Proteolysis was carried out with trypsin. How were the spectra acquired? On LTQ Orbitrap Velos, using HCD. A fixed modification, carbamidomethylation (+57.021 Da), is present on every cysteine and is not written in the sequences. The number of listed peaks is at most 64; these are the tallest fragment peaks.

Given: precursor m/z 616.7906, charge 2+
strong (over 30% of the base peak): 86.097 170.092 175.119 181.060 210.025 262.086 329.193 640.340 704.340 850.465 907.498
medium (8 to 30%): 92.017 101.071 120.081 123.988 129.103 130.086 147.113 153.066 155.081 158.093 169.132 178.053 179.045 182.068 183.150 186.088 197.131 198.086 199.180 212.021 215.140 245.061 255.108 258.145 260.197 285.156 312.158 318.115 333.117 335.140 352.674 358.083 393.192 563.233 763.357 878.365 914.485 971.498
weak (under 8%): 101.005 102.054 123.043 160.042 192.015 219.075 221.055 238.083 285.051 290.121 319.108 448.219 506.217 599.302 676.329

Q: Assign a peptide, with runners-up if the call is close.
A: NM(+15.99)GPLPVDM(+15.99)AR
Probability correct: 95%
Next best: nothing close

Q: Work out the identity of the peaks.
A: 86.097: imm(L/I) | 158.093: y1-NH3 | 175.119: y1 | 198.086: b2-CH4SO | 245.061: b2-NH3 | 255.108: b3-CH4SO | 262.086: b2 | 312.158: int. PVD | 319.108: b3 | 329.193: y3-CH4SO | 352.674: y6^2 | 393.192: y3 | 640.340: y6-CH4SO | 704.340: y6 | 907.498: y9-CH4SO | 914.485: y8 | 971.498: y9

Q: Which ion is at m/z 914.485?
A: m/z 914.485 = y8; the last 8 residues (PLPVDMAR), charge 1+.

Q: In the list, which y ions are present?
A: y1, y3, y6, y8 and y9.

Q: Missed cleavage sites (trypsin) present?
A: None were missed.